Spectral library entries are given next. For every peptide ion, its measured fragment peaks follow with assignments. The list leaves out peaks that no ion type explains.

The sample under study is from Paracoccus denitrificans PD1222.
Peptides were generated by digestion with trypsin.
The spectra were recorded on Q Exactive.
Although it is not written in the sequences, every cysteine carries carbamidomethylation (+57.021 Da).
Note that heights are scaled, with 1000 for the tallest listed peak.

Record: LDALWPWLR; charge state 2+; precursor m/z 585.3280
86.097=1000 (imm. L/I)
159.092=235 (imm. W)
175.119=293 (y1)
201.123=98 (a2)
229.119=551 (b2)
284.141=68 (WP internal)
300.155=469 (b3)
571.336=766 (y4)
757.411=352 (y5)
1056.564=84 (y8)
Match confidence: near certain, 99%

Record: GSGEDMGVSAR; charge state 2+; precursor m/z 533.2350
84.045=12 (imm. E-H2O)
102.056=140 (imm. E)
104.054=81 (imm. M)
117.066=247 (a2)
127.051=131 (b2-H2O)
141.066=67 (SA-H2O internal)
145.061=284 (b2)
158.092=42 (y1-NH3)
159.077=151 (SA internal)
175.119=167 (y1)
184.072=302 (b3-H2O)
187.072=396 (GE internal)
202.082=76 (b3)
219.080=29 (DM-CO internal)
229.130=14 (y2-NH3)
245.077=50 (ED internal)
246.156=68 (y2)
247.076=16 (DM internal)
256.092=16 (SGE-H2O internal)
274.104=56 (SGE internal)
284.088=40 (GED-H2O internal)
302.099=193 (GED internal)
303.130=100 (a4)
304.096=29 (DMG internal)
313.115=81 (b4-H2O)
316.163=54 (y3-NH3)
331.125=79 (b4)
333.188=452 (y3)
389.130=54 (SGED internal)
428.143=87 (b5-H2O)
432.257=161 (y4)
446.152=37 (b5)
489.279=1000 (y5)
524.233=83 (prec-H2O++)
559.184=36 (b6-H2O)
620.319=528 (y6)
717.332=31 (y7-H2O)
718.313=15 (y7-NH3)
735.346=666 (y7)
864.388=92 (y8)
903.393=13 (y9-H2O)
921.411=228 (y9)
Match confidence: near certain, 99%